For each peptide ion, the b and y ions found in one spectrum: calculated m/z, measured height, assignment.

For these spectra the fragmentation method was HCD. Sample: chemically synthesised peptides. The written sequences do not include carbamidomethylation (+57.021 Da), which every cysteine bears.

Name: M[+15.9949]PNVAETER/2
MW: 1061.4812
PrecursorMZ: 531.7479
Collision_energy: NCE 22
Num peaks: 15
175.119 11 y1+
245.095 38 b2+
304.162 6 y2+
359.138 9 b3+
405.209 34 y3+
409.704 6 y7++
458.207 48 b4+
529.244 13 b5+
534.252 32 y4+
605.289 100 y5+
658.286 3 b6+
704.357 31 y6+
818.400 53 y7+
888.377 2 b8+
915.453 19 y8+

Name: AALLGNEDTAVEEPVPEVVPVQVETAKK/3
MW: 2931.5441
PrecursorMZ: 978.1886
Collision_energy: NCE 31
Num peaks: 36
143.081 5 b2+
147.113 3 y1+
256.166 34 b3+
275.208 3 y2+
346.245 2 y3+
369.250 5 b4+
447.293 4 y4+
500.295 16 y9++
540.314 1 b6+
549.830 5 y10++
576.335 6 y5+
669.357 5 b7+
675.404 4 y6+
712.411 46 y13++
784.384 4 b8+
803.462 7 y7+
810.472 4 y15++
885.431 6 b9+
902.531 3 y8+
956.468 10 b10+
999.583 100 y9+
1024.567 2 y19++
1055.537 9 b11+
1098.652 18 y10+
1132.605 2 y21++
1184.579 6 b12+
1197.720 11 y11+
1282.658 5 y24++
1313.622 12 b13+
1326.763 5 y12+
1410.675 2 b14+
1423.816 59 y13+
1509.743 4 b15+
1522.884 3 y14+
1619.937 11 y15+
1878.022 2 y17+

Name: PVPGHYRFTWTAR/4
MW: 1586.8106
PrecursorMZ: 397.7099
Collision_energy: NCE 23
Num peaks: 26
174.106 1 y3++
175.119 1 y1+
197.128 8 b2+
244.634 3 b5++
246.156 4 y2+
267.145 1 y4++
269.814 1 b7+++
347.204 11 y3+
351.203 1 b4+
352.519 2 b9+++
413.212 6 y9+++
414.545 3 b10+++
432.220 2 y10+++
448.228 1 b11+++
464.570 100 y11+++
469.254 2 y7++
488.262 1 b5+
497.593 10 y12+++
528.275 2 b9++
533.283 2 y4+
550.785 12 y8++
619.315 2 y9++
621.314 1 b10++
634.331 1 y5+
647.826 6 y10++
696.352 2 y11++

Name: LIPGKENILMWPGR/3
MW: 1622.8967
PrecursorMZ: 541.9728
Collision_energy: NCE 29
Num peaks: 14
175.119 12 y1+
227.175 21 b2+
329.193 33 y3+
376.719 9 b7++
515.273 24 y4+
622.334 11 y10++
646.313 36 y5+
650.845 4 y11++
699.372 100 y12++
752.430 11 b7+
759.397 25 y6+
872.481 5 y7+
986.524 10 y8+
1115.567 4 y9+